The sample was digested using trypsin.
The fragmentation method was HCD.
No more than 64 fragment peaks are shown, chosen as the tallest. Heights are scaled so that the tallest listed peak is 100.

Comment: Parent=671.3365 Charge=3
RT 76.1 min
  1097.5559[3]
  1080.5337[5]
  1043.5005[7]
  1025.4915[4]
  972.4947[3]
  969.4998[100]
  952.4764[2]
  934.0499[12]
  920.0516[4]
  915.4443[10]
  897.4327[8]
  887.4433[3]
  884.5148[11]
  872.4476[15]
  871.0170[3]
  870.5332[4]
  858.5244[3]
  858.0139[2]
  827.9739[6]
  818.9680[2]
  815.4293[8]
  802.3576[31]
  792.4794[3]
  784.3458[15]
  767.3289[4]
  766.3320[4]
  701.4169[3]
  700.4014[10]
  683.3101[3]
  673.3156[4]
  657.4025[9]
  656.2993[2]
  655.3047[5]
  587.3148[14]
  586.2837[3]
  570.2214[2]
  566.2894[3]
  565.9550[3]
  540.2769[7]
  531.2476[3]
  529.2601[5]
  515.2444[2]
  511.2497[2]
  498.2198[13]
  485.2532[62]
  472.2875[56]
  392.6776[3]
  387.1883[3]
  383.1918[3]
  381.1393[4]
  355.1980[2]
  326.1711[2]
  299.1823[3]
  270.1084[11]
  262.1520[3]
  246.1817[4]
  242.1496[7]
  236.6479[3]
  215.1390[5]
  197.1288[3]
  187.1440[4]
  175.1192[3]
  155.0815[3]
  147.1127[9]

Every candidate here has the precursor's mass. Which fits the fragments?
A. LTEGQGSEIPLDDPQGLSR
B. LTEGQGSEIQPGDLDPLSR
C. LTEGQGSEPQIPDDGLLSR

B.

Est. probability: 0.99
Fragment assignments:
- int PG, 155.0815
- y1, 175.1192
- a2, 187.1440
- b2-H2O, 197.1288
- b2, 215.1390
- y4^2, 236.6479
- int IQ, 242.1496
- y2, 262.1520
- int PGD, 270.1084
- b3-H2O, 326.1711
- b4-H2O, 383.1918
- int GSEI, 387.1883
- y4, 472.2875
- y9^2, 485.2532
- int PGDLD, 498.2198
- b5-H2O, 511.2497
- b5, 529.2601
- y10-H2O^2, 540.2769
- b6, 586.2837
- y5, 587.3148
- b7-H2O, 655.3047
- b7, 673.3156
- y6, 700.4014
- b8-H2O, 784.3458
- b8, 802.3576
- y7, 815.4293
- y8, 872.4476
- a9, 887.4433
- b9-H2O, 897.4327
- b9, 915.4443
- y9-NH3, 952.4764
- y9, 969.4998
- b10-H2O, 1025.4915
- b10, 1043.5005
- y10-NH3, 1080.5337
- y10, 1097.5559